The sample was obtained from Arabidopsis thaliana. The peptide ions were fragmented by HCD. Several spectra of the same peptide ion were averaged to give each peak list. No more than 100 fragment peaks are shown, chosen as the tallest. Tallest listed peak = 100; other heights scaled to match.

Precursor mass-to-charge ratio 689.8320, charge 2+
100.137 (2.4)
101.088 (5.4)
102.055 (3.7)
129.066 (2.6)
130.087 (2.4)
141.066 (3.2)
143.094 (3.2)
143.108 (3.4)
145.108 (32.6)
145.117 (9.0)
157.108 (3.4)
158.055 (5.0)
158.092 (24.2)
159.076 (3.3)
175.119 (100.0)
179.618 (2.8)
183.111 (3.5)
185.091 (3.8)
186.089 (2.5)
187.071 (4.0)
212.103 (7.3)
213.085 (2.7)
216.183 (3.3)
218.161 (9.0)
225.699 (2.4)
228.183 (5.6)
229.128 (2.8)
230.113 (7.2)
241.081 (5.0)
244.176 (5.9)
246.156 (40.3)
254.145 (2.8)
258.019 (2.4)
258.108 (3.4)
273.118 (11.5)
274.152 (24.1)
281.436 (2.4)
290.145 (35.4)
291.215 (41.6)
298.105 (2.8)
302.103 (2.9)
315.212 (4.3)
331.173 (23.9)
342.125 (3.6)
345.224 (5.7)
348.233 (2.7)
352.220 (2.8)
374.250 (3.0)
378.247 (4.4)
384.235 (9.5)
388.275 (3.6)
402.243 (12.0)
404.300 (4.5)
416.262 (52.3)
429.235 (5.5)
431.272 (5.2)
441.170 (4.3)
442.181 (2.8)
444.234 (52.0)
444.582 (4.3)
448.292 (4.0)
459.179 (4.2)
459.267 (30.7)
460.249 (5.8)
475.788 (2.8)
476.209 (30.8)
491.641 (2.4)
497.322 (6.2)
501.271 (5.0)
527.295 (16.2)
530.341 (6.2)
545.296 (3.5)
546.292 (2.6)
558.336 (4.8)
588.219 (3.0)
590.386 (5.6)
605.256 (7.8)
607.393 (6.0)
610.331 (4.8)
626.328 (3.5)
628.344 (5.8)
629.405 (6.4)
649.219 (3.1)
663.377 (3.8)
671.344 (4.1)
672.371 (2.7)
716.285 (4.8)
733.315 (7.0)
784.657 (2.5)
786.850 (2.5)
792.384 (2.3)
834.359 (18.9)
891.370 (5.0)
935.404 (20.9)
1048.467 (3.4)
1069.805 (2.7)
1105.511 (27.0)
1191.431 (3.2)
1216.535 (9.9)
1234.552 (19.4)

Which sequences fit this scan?
[+144.1021]-EGLTTQEGEDR (prob. 99%)

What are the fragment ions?
102.055 (imm. E) | 145.108 (tag ion) | 157.108 (y1-H2O) | 158.092 (y1-NH3) | 159.076 (internal EG-CO) | 175.119 (y1) | 187.071 (internal EG) | 212.103 (internal TQ-H2O) | 230.113 (internal TQ) | 246.156 (a1) | 258.108 (internal QE) | 273.118 (y2-NH3) | 274.152 (b1) | 290.145 (y2) | 302.103 (internal GED) | 331.173 (b2) | 416.262 (a3) | 459.179 (y4-NH3) | 476.209 (y4) | 527.295 (b4-H2O) | 588.219 (y5-NH3) | 605.256 (y5) | 628.344 (b5-H2O) | 716.285 (y6-NH3) | 733.315 (y6) | 834.359 (y7) | 935.404 (y8) | 1105.511 (y10)

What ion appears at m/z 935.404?
m/z 935.404 is identified as y8, representing the last 8 residues (TTQEGEDR), charge 1+.

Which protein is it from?
ATPase 2, plasma membrane-type (AHA2, P19456), residues 31 to 41 (not unique: other genes encoding it, 1).

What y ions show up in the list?
y1, y2, y4, y5, y6, y7, y8 and y10.